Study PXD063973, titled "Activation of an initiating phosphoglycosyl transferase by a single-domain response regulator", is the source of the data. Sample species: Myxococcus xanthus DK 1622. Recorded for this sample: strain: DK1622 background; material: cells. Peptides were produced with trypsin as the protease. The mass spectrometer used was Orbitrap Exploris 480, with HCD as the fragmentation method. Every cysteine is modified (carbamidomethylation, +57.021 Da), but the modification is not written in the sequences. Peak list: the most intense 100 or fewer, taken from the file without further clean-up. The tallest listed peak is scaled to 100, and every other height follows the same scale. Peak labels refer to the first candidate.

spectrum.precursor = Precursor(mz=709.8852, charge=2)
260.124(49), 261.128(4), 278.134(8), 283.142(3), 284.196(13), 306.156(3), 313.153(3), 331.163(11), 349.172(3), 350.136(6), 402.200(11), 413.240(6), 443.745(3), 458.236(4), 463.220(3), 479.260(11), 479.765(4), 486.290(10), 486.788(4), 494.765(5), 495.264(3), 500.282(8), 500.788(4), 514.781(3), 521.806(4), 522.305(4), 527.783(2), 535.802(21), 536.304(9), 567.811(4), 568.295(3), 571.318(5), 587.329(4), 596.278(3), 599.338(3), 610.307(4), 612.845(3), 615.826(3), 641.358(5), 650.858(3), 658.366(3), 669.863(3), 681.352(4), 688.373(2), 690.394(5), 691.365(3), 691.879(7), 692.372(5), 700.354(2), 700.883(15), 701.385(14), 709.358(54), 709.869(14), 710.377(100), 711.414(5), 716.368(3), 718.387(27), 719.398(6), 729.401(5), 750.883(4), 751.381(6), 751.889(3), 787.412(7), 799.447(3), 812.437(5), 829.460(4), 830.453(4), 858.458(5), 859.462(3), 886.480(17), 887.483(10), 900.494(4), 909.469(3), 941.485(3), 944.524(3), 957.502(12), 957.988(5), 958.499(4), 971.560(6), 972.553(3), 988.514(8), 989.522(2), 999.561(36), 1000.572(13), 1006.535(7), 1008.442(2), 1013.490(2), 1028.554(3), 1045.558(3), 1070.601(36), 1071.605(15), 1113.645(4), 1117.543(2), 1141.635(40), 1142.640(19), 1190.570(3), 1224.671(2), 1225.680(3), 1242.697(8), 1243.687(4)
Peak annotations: 278.134 is y3 +TGT, 349.172 is y4 +A, 909.469 is y10, 1006.535 is y11 +P, 568.295 is y12^2 +E, 284.196 is b3 +GLI, 413.240 is b4 +E, 718.387 is b7 +PHA, 886.480 is b9 +PA, 443.745 is b9^2, 999.561 is b10 +I, 500.282 is b10^2, 1070.601 is b11 +A, 535.802 is b11^2, 1141.635 is b12 +A, 571.318 is b12^2, 1242.697 is b13 +T, 260.124 is y3-H2O, 331.163 is y4-H2O, 402.200 is y5-H2O, 988.514 is y11-H2O, 494.765 is y11-H2O^2, 615.826 is y13-H2O^2, 1224.671 is b13-H2O, 612.845 is b13-H2O^2, 641.358 is b14-H2O^2, 690.394 is a7, 1113.645 is a12, 700.883 is parent-H2O^2, 306.156 is PHA internal, 587.329 is PHAPAI internal, 261.128 is y3-H2O iso1, 495.264 is y11-H2O^2 iso1, 500.788 is b10^2 iso1, 536.304 is b11^2 iso1, 701.385 is parent-H2O^2 iso1, 887.483 is b9 iso1, 989.522 is y11-H2O iso1, 1000.572 is b10 iso1, 1071.605 is b11 iso1, 1142.640 is b12 iso1, 1225.680 is b13-H2O iso1
Top candidate: GLIEPHAPAIAATGT, very high, 99%
Molecular formula: C63H103N17O20 | Matched intensity: 54% | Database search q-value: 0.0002 | Protein: Ribosome hibernation promoting factor (yfiA, Q1DDE8) | Taxon: Myxococcus xanthus | Order not shown by the fragments: G1-I3, H6-A7, P8-A9, G14-T15